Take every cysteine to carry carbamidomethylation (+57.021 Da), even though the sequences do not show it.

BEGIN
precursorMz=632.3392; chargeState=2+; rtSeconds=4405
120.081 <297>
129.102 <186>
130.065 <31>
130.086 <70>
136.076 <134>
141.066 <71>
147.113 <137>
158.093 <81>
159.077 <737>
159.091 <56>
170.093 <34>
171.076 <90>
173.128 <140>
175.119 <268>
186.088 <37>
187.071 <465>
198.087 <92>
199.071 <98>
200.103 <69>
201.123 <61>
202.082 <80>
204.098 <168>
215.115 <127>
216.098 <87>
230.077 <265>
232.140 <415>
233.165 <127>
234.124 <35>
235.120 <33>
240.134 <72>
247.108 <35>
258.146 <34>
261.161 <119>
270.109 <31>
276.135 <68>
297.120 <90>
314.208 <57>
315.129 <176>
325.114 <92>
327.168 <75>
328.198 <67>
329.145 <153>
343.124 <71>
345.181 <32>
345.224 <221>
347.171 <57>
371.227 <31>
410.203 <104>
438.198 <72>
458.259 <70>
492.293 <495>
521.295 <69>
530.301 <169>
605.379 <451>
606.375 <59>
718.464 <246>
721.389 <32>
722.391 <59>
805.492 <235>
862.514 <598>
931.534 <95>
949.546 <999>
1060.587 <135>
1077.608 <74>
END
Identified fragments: y1 (175.119); y2 (232.140); y3 (345.224); y4 (492.293); y5 (605.379); y6 (718.464); y7 (805.492); y8 (862.514); y9 (949.546); y10 (1077.608); b2 (187.071); b3 (315.129); y1-NH3 (158.093); y2-NH3 (215.115); y3-NH3 (328.198); y9-H2O (931.534); y10-NH3 (1060.587); y10-H2O++ (530.301); b3-H2O (297.120); a2 (159.077); internal SL-CO (173.128); internal QS-H2O (198.087); internal AQ (200.103); internal SL (201.123); internal QS (216.098); internal LF-CO (233.165); internal GSL-H2O (240.134); internal GSL (258.146); internal LF (261.161); internal SLL (314.208); internal GSLL (371.227); F immonium (120.081)
Likeliest peptide: DAQSGSLLFIGR (prob. 99%)
Modifications: none
Theoretical neutral mass: 1262.6619 Da
Precursor error: +1.5 ppm
Intensity explained: 74%
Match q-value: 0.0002

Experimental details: The peptides come from proteins digested with trypsin. Instrument for these spectra: Q Exactive.